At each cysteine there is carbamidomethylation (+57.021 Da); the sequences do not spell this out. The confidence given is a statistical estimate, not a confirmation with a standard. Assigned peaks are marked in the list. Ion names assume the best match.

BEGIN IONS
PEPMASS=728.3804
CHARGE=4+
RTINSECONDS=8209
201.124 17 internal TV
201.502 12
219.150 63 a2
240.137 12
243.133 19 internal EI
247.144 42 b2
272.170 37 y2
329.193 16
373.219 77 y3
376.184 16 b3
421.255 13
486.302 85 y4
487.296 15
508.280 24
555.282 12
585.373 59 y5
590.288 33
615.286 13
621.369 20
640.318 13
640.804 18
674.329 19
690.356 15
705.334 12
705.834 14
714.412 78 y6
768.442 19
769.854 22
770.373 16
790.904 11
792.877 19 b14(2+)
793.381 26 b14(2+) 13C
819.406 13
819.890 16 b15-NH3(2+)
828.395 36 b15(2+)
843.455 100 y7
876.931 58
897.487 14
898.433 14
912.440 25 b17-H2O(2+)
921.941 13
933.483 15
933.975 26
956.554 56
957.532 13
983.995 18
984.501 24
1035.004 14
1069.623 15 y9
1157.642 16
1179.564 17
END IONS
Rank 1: VFETPQEIHTVSSEAVSLLEEVITPR
Estimated confidence: fairly high
Modifications: none
Calculated mass: 2909.5022 Da
Error: -3.3 ppm
Explained intensity: 53%
Protein: RNA cytidine acetyltransferase (Nat10, G3GYY4)
Measured neutral mass: 2909.492 Da
Order not shown by the fragments: V1-F2, T4-E14, V16-S17, P25-R26

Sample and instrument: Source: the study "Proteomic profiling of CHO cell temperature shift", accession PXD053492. organism=Cricetulus griseus. The sample: strain: CHO-K1 (monoclonal antibody producing); material: cells; medium: SFM-II; treatment: 37 °C (no shift). The peptides come from proteins digested with trypsin. Run on Orbitrap Eclipse, fragmented with HCD.